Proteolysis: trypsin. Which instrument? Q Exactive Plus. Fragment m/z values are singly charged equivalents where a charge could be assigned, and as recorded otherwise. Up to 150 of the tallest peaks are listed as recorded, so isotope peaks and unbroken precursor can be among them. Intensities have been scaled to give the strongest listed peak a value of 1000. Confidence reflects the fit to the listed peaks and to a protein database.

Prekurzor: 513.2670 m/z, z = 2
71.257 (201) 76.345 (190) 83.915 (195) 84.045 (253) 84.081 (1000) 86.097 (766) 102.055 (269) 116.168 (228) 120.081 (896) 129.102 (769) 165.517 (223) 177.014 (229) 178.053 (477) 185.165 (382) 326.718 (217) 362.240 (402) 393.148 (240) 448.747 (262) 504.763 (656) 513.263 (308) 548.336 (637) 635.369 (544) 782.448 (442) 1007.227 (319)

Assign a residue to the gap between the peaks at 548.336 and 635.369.
Measured gap 87.033 versus residue mass 87.032: a match to serine (S).

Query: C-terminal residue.
Lysine, symbol K.

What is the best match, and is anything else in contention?
ENFSSVSKK
Reliability: firm, 99%

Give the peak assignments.
ion	m/z
E-H2O immonium	84.045
K-NH3 immonium	84.081
a1	102.055
F immonium	120.081
y1-H2O	129.102
y3	362.240
y8^2	448.747
parent-NH3^2	504.763
y5	548.336
y6	635.369
y7	782.448

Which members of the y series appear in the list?
y3, y5, y6, y7 and y8.